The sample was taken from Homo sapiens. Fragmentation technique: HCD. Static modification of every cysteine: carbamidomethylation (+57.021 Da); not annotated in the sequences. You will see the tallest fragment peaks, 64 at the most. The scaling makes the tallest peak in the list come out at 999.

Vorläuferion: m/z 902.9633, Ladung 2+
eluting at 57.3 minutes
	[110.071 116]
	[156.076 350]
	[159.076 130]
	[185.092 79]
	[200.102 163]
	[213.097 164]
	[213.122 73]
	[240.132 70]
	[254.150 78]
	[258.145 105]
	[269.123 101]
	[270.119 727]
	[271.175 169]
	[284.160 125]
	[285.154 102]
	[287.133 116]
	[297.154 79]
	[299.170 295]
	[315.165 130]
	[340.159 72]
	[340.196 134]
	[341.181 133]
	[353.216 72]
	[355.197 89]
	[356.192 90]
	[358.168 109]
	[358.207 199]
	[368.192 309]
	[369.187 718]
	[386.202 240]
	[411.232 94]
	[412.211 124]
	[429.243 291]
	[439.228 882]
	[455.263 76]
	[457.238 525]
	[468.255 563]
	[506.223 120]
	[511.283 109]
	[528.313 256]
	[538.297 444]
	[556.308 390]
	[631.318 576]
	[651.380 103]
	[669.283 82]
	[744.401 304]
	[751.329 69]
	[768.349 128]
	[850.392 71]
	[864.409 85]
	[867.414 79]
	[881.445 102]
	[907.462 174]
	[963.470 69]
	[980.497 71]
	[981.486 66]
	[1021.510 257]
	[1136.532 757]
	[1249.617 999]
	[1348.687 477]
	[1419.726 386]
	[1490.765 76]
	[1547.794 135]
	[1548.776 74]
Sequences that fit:
* TGVGAAVIDNYLYVVGGH (very strong)
Molecular formula: C82H125N21O25
Theoretical neutral mass: 1803.9155 Da
Mass error: -1.9 ppm
Source protein: Kelch-like protein 28 (KLHL28, Q9NXS3)
Organism: Homo sapiens
Peak annotations: 110.071 = Imm-H, 156.076 = y1, 159.076 = b2, 200.102 = internal GAA, 213.097 = y2, 240.132 = b3-H2O, 258.145 = b3, 270.119 = y3, 285.154 = internal GVGA, 297.154 = b4-H2O, 299.170 = internal VGAA, 315.165 = b4, 358.207 = a5, 368.192 = b5-H2O, 369.187 = y4, 386.202 = b5, 429.243 = a6, 439.228 = b6-H2O, 457.238 = b6, 468.255 = y5, 506.223 = internal IDNY, 528.313 = a7, 538.297 = b7-H2O, 556.308 = b7, 631.318 = y6, 651.380 = b8-H2O, 744.401 = y7, 907.462 = y8, 1021.510 = y9, 1136.532 = y10, 1249.617 = y11, 1348.687 = y12, 1419.726 = y13, 1490.765 = y14, 1547.794 = y15